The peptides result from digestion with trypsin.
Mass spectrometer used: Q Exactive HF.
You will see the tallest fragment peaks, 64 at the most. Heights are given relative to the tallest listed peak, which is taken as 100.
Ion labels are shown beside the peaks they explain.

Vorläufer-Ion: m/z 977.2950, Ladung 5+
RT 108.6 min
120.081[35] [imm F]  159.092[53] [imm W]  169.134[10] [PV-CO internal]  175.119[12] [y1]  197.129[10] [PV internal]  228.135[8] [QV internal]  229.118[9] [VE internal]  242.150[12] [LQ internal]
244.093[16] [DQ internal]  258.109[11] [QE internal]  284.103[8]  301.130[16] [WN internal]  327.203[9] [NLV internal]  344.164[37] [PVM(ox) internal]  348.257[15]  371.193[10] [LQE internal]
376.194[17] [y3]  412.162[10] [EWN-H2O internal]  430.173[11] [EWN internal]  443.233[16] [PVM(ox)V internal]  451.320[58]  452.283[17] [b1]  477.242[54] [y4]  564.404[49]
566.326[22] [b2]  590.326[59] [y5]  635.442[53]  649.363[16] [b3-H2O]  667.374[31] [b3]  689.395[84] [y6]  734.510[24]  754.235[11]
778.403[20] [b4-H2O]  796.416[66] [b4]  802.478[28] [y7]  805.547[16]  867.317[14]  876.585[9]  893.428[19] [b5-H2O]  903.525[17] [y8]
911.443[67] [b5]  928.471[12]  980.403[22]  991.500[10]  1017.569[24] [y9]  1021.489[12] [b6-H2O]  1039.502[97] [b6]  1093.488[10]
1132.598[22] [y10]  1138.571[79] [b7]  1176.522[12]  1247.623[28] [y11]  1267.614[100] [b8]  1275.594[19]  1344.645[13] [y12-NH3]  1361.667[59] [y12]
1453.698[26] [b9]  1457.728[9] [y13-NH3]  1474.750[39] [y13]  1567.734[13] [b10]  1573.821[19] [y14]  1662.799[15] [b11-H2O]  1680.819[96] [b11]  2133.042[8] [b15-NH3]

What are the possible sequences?
#1 (tmtpro)-FNTEDQVEWNLVLQEVAAFIEADPVM(ox)VLNDDNTIVITSNR [near certain, 99%]

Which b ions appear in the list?
b1, b2, b3, b4, b5, b6, b7, b8, b9, b10 and b11.